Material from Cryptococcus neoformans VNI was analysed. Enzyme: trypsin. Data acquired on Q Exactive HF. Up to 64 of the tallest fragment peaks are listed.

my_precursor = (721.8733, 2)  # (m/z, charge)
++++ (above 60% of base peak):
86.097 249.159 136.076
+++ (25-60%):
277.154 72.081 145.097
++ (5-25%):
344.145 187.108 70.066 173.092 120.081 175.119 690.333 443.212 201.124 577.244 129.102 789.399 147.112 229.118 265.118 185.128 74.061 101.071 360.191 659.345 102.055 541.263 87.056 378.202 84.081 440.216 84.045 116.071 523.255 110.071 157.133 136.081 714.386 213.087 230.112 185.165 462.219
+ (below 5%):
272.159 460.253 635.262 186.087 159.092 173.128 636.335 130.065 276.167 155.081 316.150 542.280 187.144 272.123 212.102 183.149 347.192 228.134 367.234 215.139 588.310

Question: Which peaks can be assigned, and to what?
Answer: 147.112 [y1]; 347.192 [y3]; 462.219 [y4]; 577.244 [y5]; 690.333 [y6]; 789.399 [y7]; 277.154 [b2]; 440.216 [b3]; 541.263 [b4]; 129.102 [y1-18]; 523.255 [b4-18]; 636.335 [b5-18]; 249.159 [a2]; 187.144 [internal-TL-28]; 215.139 [internal-TL]; 265.118 [internal-YT]; 360.191 [internal-LYT-18]; 378.202 [internal-LYT]; 72.081 [imm. V]; 74.061 [imm. T]; 84.045 [imm. E-18]; 84.081 [imm. K-17]; 86.097 [imm. L/I]; 102.055 [imm. E]; 136.076 [imm. Y]

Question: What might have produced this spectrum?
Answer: YLYTLVLDDAEK
Match confidence: 0.99
Other candidates: -
Looks chimeric with: DIDVVQLAQGVER, 2+, precursor 721.39. Ions: 175.119 [y1]; 229.118 [b2]; 344.145 [b3]; 443.212 [b4]; 460.253 [y4]; 542.280 [b5]; 588.310 [y5]; 659.345 [y6]